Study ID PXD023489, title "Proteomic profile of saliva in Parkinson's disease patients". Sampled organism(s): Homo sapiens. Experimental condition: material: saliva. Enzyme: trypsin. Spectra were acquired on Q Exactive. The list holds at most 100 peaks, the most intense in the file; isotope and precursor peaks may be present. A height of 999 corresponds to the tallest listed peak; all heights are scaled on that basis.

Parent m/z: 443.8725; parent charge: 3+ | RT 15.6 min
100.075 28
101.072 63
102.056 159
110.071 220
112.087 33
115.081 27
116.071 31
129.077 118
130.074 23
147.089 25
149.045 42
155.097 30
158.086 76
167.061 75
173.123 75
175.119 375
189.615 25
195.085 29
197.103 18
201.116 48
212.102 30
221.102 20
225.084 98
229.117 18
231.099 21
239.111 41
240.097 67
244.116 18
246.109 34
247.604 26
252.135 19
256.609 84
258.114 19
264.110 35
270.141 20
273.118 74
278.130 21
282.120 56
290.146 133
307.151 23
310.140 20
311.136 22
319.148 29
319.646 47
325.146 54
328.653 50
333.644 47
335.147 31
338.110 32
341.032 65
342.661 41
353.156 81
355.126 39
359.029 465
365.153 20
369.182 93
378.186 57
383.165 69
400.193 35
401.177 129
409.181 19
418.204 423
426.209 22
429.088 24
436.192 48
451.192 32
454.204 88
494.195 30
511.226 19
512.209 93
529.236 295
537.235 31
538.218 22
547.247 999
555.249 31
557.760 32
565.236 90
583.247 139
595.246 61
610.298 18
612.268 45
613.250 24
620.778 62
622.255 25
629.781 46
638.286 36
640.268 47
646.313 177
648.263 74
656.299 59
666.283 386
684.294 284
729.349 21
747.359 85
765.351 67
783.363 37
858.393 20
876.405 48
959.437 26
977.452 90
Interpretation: AGSHTETVEQDR [almost certain, 99%]
Modified residues: none
Calculated monoisotopic mass: 1328.5957 Da
Explained intensity: 65%
Bonds covered: 10 of 11
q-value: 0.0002
Protein's organism: Homo sapiens
Neutral mass: 1328.596 Da
Peptide ends: one end was not made by the enzyme
Order taken from the database: G2-S3
Peak labels: [(101.072, "a2"), (102.056, "Imm-E"), (110.071, "Imm-H"), (112.087, "Imm-R-NH3"), (175.119, "y1"), (229.117, "int. VE"), (231.099, "int. TE"), (264.110, "int. GSH-H2O"), (273.118, "y2-NH3"), (282.120, "int. GSH"), (290.146, "y2"), (333.644, "b7-H2O(2+)"), (335.147, "b4-H2O"), (353.156, "b4"), (383.165, "int. GSHT"), (400.193, "y3-H2O"), (401.177, "y3-NH3"), (418.204, "y3"), (426.209, "a5"), (436.192, "b5-H2O"), (454.204, "b5"), (529.236, "y4-H2O"), (547.247, "y4"), (555.249, "a6"), (557.760, "y9(2+)"), (565.236, "b6-H2O"), (583.247, "b6"), (620.778, "y11-H2O(2+)"), (629.781, "y11(2+)"), (646.313, "y5"), (656.299, "a7"), (666.283, "b7-H2O"), (684.294, "b7"), (729.349, "y6-H2O"), (747.359, "y6"), (765.351, "b8-H2O"), (783.363, "b8"), (858.393, "y7-H2O"), (876.405, "y7"), (959.437, "y8-H2O"), (977.452, "y8")]